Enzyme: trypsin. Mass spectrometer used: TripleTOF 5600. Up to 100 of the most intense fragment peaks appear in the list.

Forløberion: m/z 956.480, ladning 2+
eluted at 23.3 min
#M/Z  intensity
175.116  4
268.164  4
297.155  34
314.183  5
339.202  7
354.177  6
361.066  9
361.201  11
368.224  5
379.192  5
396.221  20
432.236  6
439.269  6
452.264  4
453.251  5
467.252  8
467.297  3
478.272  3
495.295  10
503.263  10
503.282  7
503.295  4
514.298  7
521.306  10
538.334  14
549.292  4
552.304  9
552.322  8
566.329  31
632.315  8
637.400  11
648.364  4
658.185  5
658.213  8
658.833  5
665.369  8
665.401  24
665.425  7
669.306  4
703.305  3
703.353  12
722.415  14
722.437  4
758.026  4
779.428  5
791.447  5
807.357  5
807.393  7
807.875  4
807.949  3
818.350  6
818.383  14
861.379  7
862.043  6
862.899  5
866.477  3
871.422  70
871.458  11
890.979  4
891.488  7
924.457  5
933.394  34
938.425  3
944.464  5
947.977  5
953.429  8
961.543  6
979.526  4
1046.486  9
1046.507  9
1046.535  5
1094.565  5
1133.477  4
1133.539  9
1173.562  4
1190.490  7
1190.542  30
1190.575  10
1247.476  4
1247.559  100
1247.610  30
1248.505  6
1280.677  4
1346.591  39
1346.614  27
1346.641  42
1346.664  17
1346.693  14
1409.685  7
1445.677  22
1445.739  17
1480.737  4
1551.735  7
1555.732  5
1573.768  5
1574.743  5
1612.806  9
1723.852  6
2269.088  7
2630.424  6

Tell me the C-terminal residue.
It is arginine (R).

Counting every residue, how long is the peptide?
Residues: 19.

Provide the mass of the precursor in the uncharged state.
Taking the proton mass 1.00728 off the m/z and then multiplying by 2 gives 1910.945 Da.

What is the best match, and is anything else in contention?
GLPAQVVGGSIDDAEAAWR
P(correct): 99%

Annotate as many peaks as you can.
175.116 = y1 | 268.164 = b3 | 297.155 = int(PAQ) | 339.202 = b4 | 361.201 = y2 | 396.221 = int(PAQV) | 432.236 = y3 | 439.269 = a5 | 467.252 = b5 | 495.295 = int(PAQVV) | 503.282 = y4 | 538.334 = a6 | 549.292 = b6-NH3 | 566.329 = b6 | 632.315 = y5 | 637.400 = a7 | 648.364 = b7-NH3 | 665.401 = b7 | 703.353 = y6 | 722.415 = b8 | 779.428 = b9 | 818.383 = y7 | 862.899 = y17-NH3^2 | 866.477 = b10 | 871.422 = y17^2 | 933.394 = y8 | 947.977 = precursor-NH3^2 | 961.543 = b11-H2O | 979.526 = b11 | 1046.486 = y9 | 1094.565 = b12 | 1133.539 = y10 | 1173.562 = y11-NH3 | 1190.542 = y11 | 1247.559 = y12 | 1280.677 = b14 | 1346.641 = y13 | 1409.685 = b15 | 1445.677 = y14 | 1480.737 = b16 | 1551.735 = b17 | 1555.732 = y15-H2O | 1573.768 = y15 | 1723.852 = y17-H2O

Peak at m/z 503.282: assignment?
The peak at m/z 503.282 is y4: the last 4 residues (AAWR), charge 1+.

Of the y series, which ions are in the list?
y1, y2, y3, y4, y5, y6, y7, y8, y9, y10, y11, y12, y13, y14, y15 and y17.